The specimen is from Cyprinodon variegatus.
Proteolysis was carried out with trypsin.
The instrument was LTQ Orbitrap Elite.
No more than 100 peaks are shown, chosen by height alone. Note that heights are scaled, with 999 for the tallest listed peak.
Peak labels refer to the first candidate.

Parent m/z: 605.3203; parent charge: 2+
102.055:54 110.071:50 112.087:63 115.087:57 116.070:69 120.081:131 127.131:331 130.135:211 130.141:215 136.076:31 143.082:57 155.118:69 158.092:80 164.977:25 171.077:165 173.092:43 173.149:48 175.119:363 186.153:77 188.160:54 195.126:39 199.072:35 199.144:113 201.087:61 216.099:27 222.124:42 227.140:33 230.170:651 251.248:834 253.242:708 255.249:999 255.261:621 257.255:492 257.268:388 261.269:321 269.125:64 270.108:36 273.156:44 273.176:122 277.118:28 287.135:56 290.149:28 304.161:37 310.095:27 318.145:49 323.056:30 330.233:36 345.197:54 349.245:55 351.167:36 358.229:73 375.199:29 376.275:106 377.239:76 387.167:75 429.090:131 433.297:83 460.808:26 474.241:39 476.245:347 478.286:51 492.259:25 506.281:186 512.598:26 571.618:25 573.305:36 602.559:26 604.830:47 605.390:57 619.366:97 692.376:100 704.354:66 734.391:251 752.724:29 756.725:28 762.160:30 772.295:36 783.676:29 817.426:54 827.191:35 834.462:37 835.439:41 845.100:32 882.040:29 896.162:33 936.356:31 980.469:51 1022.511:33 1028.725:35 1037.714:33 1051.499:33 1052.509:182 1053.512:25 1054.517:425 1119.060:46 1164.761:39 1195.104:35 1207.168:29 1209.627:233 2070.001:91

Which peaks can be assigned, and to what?
175.119 y1 | 304.161 y2 | 375.199 y3 | 476.245 y4 | 704.354 y6 | 377.239 b1 | 506.281 b2 | 619.366 b3 | 734.391 b4 | 835.439 b5 | 158.092 y1-NH3 | 287.135 y2-NH3 | 817.426 b5-H2O | 349.245 a1 | 478.286 a2 | 1209.627 prec | 102.055 immonium E | 112.087 immonium R-NH3 | 120.081 immonium F | 230.170 whole tag | 127.131 reporter | 130.135 reporter | 130.141 reporter

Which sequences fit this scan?
(tmt)-FELDTAER (0.99)